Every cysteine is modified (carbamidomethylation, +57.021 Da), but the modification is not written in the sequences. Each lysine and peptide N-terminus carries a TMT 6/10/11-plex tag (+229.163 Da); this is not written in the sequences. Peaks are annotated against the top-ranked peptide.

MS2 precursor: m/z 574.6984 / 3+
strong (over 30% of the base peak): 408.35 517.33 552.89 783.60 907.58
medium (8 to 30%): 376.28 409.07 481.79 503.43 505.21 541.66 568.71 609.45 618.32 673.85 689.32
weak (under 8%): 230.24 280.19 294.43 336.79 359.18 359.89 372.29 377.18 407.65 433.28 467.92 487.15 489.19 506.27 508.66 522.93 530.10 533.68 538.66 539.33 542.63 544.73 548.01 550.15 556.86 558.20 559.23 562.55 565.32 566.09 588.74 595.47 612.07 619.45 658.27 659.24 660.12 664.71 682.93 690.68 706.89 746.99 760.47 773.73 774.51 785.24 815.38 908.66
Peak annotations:
376.28 y1 +K
505.21 y2 +E
618.32 y3 +L
689.32 y4 +A
760.47 y5 +A
907.58 y6 +F
815.38 b3 +KLD
408.35 b3^2
481.79 b4^2 +F
517.33 b5^2 +A
552.89 b6^2 +A
609.45 b7^2 +L
673.85 b8^2 +E
377.18 y1+i
506.27 y2+i
619.45 y3+i
908.66 y6+i
Potential peptides:
- KLDFAALEK | near certain, 99%
Molecular formula: C72[13C]12H139N14[15N]3O20; Calculated mass: 1721.0696 Da; Error: +2.2 ppm; Intensity explained: 59%; Bonds covered: 6 of 8; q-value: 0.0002; Source protein: HECT-type E3 ubiquitin transferase (PAPYR_6785, A0ABQ8ULL0); Measured neutral mass: 1721.073 Da; Order not fixed by the main ion series: K1-D3

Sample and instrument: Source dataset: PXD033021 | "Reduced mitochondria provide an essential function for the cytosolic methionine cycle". Derived from Paratrimastix pyriformis. The proteins were cleaved with trypsin. The instrument in this experiment was Orbitrap Fusion; ions were fragmented by CID. Fragment m/z values are accurate only to about 0.5.